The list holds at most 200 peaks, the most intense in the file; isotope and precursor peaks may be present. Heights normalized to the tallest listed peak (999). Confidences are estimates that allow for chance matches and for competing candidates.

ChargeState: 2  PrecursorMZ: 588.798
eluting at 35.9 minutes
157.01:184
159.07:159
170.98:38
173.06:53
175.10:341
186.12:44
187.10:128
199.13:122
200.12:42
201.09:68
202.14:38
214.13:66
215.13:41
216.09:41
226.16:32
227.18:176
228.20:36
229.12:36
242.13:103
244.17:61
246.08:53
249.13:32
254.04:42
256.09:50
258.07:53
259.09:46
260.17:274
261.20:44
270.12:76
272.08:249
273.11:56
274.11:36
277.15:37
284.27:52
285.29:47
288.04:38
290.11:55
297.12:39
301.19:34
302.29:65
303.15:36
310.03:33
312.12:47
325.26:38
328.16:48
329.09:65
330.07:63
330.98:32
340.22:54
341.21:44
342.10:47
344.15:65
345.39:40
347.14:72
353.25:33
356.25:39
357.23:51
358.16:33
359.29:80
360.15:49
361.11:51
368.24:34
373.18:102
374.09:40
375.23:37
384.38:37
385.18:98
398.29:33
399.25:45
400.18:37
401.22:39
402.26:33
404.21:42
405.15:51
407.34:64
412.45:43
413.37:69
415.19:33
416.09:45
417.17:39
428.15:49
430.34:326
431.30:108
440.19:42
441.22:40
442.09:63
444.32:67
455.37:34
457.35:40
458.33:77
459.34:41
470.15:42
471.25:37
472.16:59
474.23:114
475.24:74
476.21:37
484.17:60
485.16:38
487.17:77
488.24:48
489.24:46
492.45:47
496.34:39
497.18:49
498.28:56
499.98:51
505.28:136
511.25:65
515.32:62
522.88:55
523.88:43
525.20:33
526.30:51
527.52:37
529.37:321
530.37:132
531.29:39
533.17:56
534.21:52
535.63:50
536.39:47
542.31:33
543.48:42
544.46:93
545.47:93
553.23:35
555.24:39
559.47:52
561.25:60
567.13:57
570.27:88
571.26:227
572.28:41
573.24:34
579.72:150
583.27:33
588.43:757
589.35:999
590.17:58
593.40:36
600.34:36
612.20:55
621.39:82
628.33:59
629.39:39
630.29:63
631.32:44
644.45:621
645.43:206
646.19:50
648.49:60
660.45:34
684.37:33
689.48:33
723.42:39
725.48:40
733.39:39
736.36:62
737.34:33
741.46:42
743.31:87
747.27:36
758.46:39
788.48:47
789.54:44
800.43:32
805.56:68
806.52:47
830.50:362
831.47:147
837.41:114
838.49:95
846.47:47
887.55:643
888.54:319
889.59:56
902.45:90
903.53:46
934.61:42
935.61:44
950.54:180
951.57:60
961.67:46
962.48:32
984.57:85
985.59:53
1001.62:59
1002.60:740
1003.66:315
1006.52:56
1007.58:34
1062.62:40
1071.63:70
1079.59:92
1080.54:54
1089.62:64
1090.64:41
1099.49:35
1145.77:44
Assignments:
* 260.17 = y2 +LK
* 373.18 = y3 +L
* 430.34 = y4 +G
* 529.37 = y5 +V
* 644.45 = y6 +D
* 830.50 = y7 +W
* 887.55 = y8 +G
* 444.32 = y8++
* 1002.60 = y9 +N[Deamidated]
* 1089.62 = y10 +S
* 545.47 = y10++
* 175.10 = b2 +SS
* 290.11 = b3 +N[Deamidated]
* 347.14 = b4 +G
* 533.17 = b5 +W
* 747.27 = b7 +DV
* 242.13 = y2-H2O
* 984.57 = y9-H2O
* 157.01 = b2-H2O
* 272.08 = b3-H2O
* 329.09 = b4-H2O
* 630.29 = b6-H2O
* 505.28 = a5
* 579.72 = precursor-H2O++
* 159.07 = immonium W
* 431.30 = y4 M+1
* 530.37 = y5 M+1
* 645.43 = y6 M+1
* 831.47 = y7 M+1
* 888.54 = y8 M+1
* 1003.66 = y9 M+1
* 1090.64 = y10 M+1
Rank 1: SSN[Deamidated]GWDVGLLK
Confidence: 99%
Theoretical neutral mass: 1175.5823 Da
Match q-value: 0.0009
Neutral mass: 1175.581 Da

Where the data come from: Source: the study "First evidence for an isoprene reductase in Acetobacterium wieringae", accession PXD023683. Sample conditions: organism: enrichment culture (Acetobacterium wieringae and Comamonas sp.); material: cells; medium: H2/bicarbonate minimal medium; treatment: isoprene; time: 10 days. The protease used was trypsin. Spectra were recorded on Orbitrap Fusion Lumos using HCD fragmentation. Fragment m/z values are accurate only to about 0.5.